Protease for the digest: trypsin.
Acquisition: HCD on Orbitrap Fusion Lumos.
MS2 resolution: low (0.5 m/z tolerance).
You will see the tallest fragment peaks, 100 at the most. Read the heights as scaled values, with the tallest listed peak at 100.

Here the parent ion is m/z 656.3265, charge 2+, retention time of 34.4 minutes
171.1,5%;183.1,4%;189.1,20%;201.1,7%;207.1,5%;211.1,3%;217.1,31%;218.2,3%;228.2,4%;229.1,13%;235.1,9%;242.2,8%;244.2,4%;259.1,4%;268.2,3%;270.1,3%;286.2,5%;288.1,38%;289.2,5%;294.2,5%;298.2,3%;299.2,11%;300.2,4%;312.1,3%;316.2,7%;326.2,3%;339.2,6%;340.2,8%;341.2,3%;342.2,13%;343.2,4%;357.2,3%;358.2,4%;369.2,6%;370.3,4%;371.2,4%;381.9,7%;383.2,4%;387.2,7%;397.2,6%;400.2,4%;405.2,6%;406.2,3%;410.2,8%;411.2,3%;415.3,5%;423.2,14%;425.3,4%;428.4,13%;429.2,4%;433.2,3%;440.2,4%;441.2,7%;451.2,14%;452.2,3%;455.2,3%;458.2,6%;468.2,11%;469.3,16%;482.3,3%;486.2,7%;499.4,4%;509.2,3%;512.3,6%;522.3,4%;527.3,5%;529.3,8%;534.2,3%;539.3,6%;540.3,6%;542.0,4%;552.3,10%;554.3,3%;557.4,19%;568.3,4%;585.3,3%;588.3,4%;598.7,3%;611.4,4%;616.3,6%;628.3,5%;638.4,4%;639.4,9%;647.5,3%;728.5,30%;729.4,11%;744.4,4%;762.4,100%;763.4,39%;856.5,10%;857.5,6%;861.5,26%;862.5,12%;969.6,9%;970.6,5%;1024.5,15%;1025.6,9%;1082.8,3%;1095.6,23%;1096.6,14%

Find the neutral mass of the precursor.
In daltons, 1310.638, from (m/z − 1.00728) × 2.

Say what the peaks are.
294.2 (y2), 423.2 (y3), 552.3 (y4), 762.4 (y6), 861.5 (y7), 1024.5 (y8), 1095.6 (y9), 217.1 (b2), 288.1 (b3), 451.2 (b4), 405.2 (y3-18), 534.2 (y4-18), 744.4 (y6-18), 270.1 (b3-18), 433.2 (b4-18), 189.1 (a2), 522.3 (a5), 452.2 (b4 M+1), 763.4 (y6 M+1), 862.5 (y7 M+1), 1025.6 (y8 M+1), 1096.6 (y9 M+1)

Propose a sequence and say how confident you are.
SEAYVPIEEFK [99%]

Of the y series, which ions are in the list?
y2, y3, y4, y6, y7, y8 and y9.

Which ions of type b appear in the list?
b2, b3 and b4.

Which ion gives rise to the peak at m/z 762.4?
mz=762.4; ion=y6; description=the last 6 residues (PIEEFK), charge 1+